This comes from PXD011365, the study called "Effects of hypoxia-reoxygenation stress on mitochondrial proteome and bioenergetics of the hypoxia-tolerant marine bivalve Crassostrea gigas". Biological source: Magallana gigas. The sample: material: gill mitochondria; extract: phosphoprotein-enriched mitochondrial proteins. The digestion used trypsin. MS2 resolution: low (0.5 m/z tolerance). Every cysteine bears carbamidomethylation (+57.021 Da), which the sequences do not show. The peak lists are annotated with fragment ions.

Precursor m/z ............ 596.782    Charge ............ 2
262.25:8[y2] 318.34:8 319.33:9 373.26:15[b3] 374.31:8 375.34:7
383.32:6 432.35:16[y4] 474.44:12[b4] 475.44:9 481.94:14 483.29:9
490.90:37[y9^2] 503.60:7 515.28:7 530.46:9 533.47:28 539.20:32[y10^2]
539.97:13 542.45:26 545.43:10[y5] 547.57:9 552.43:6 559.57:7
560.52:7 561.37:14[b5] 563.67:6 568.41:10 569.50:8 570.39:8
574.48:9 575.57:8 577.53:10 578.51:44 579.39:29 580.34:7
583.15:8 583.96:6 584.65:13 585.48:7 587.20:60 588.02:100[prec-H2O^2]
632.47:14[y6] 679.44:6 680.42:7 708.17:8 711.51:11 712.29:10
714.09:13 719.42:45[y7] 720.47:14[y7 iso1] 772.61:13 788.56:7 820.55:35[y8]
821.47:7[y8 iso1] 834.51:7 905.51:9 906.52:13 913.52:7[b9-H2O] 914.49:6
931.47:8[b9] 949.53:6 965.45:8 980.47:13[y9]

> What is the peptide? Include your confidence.
DPCTSSIGLDK [confident, 99%]

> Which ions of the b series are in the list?
b3, b4, b5 and b9.